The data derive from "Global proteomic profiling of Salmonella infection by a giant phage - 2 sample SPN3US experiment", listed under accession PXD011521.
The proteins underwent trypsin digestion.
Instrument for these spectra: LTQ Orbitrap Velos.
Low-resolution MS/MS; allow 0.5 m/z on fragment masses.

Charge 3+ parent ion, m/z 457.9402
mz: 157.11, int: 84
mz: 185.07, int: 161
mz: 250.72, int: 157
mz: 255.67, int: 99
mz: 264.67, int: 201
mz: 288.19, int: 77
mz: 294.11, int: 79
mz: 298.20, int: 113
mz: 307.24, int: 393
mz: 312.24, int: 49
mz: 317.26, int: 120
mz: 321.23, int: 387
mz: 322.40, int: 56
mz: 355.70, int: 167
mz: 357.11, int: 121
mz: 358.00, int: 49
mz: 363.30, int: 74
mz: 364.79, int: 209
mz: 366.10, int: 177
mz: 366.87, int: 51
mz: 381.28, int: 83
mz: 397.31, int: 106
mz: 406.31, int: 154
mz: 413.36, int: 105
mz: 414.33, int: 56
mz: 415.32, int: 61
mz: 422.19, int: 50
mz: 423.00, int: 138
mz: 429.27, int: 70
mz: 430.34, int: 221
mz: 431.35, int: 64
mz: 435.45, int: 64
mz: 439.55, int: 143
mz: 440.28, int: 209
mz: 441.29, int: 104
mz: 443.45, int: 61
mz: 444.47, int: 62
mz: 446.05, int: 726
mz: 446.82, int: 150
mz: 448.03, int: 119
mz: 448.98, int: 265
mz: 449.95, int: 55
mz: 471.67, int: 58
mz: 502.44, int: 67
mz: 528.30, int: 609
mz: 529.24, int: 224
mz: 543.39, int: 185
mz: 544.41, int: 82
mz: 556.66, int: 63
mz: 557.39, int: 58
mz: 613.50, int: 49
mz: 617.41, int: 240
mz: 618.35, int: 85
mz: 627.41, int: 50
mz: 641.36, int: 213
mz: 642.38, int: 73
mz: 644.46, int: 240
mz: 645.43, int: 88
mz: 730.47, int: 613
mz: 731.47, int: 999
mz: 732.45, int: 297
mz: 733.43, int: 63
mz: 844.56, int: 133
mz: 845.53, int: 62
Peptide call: RHSFISTLLGIK [secure]
PTMs: none; Theoretical neutral mass: 1370.8034 Da; Mass error: -3.4 ppm; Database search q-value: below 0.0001; Order not shown by the fragments: R1-H2, G10-K12
Interpreted peaks: 264.67: b4++, 294.11: b2, 317.26: y3, 321.23: b5++, 355.70: b6-H2O++, 363.30: b3-H2O, 364.79: b6++, 381.28: b3, 406.31: b7-H2O++ or y11+++, 415.32: b7++, 423.00: y8++, 430.34: y4, 431.35: y4 13C, 528.30: b4 or b9++, 543.39: y5, 544.41: y5 13C, 627.41: y6-NH3, 641.36: b5, 642.38: b5 13C, 644.46: y6, 645.43: y6 13C, 731.47: y7, 732.45: y7 13C, 844.56: y8, 845.53: y8 13C